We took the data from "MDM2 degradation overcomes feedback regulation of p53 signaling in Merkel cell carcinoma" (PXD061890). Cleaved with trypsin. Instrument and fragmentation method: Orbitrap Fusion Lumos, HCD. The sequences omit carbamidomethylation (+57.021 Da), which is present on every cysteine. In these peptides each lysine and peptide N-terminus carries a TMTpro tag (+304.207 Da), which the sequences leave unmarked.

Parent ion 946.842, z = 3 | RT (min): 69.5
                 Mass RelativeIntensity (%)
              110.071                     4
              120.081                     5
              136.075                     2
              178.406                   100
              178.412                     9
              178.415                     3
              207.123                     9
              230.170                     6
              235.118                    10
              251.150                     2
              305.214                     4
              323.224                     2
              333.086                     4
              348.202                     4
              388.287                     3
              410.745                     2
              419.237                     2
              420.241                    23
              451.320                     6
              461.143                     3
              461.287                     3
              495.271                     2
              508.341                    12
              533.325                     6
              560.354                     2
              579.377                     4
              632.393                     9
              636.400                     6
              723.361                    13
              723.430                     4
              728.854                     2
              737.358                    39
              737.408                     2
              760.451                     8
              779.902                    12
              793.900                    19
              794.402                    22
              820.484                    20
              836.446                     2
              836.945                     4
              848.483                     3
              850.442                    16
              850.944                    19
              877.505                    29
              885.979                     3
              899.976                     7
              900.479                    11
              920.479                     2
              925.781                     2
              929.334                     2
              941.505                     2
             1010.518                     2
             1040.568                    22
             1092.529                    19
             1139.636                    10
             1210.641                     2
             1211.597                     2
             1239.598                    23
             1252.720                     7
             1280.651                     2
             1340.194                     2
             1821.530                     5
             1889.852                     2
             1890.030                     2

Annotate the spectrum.
110.071 = immonium H | 120.081 = immonium F | 136.075 = immonium Y | 207.123 = int(PH-CO) | 235.118 = int(PH) | 251.150 = int(HL) | 305.214 = tag ion | 333.086 = int(CGD) | 348.202 = int(PHL) | 410.745 = y6^2+ | 420.241 = b1 | 451.320 = y1 | 461.143 = int(QCGD) | 461.287 = int(PHLL) | 495.271 = int(FPHL) | 508.341 = y2 | 533.325 = b2 | 560.354 = int(PHLLV) | 579.377 = y3 | 632.393 = b3 | 636.400 = y4 | 723.430 = y5 | 737.358 = b10^2+ | 760.451 = b4 | 793.900 = b11^2+ | 794.402 = b11^2+ isotope | 820.484 = y6 | 850.442 = b12^2+ | 850.944 = b12^2+ isotope | 877.505 = y7 | 899.976 = b13^2+ | 900.479 = b13^2+ isotope | 920.479 = b5 | 1040.568 = y8 | 1092.529 = b7 | 1139.636 = y9 | 1211.597 = a8 | 1239.598 = b8 | 1252.720 = y10

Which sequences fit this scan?
N[Deamidated]LVQCGDFPHLLVYGPSGAGK (99%)

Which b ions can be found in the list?
b1, b2, b3, b4, b5, b7, b8, b10, b11, b12 and b13.